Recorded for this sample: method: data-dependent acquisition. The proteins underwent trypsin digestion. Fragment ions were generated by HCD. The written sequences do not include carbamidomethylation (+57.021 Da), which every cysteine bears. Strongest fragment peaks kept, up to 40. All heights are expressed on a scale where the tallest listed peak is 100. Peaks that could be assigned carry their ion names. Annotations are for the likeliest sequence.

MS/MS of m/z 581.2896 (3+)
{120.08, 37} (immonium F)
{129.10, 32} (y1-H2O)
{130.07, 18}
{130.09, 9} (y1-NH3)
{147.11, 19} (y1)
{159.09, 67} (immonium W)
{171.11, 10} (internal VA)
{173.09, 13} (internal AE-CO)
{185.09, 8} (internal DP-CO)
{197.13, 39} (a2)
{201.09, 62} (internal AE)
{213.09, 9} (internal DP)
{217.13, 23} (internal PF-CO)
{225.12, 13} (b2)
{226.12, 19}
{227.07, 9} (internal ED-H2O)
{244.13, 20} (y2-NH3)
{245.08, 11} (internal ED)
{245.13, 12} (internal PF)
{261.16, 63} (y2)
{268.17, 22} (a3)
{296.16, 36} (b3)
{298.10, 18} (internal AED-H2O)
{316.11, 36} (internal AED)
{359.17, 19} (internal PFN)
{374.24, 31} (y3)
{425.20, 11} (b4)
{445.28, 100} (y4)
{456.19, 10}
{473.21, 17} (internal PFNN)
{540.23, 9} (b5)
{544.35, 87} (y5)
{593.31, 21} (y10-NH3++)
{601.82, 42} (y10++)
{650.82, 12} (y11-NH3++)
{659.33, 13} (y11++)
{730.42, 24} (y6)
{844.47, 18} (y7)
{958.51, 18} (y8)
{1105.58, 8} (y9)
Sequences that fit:
* (-17.03)-QLAEDPFNNWVALNK | confident
Monoisotopic mass: 1740.8471 Da | Error: -0.1 ppm | Intensity explained: 96% | Backbone bonds with an ion: 13 of 14 | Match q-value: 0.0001 | Neutral mass: 1740.847 Da